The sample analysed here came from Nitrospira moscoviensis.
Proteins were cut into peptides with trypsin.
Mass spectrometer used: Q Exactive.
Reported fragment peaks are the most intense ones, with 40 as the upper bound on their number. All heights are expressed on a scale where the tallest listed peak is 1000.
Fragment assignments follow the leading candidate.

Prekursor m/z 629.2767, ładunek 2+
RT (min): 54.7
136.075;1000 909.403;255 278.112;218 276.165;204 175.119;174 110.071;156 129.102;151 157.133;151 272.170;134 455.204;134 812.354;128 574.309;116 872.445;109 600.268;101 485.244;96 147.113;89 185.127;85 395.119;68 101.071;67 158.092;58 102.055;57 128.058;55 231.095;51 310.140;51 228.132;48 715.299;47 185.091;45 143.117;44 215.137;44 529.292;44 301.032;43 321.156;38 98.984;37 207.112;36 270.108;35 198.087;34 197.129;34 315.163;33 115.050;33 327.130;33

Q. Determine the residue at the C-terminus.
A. Arginine, R.

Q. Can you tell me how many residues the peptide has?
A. The peptide is 11 residues long.

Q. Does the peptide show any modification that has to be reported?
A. No modifications to list.

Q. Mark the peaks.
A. 175.119: y(1); 485.244: y(3); 600.268: y(4); 715.299: y(5); 812.354: y(6); 909.403: y(7); 455.204: y(7)++; 115.050: b(2); 278.112: b(3); 158.092: y(1)-NH3; 310.140: internal-PPD; 136.075: imm(Y)

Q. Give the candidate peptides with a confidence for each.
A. GGYAPPDDYFR, confident

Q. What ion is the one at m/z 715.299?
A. m/z 715.299: y(5), the last 5 residues (DDYFR), charge 1+.

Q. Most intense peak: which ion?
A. That peak, m/z 136.075, is imm(Y): the immonium ion of tyrosine.

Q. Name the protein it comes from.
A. DUF86 domain-containing protein (NITMOv2_2742, A0A0K2GEW4), residues 66 to 76.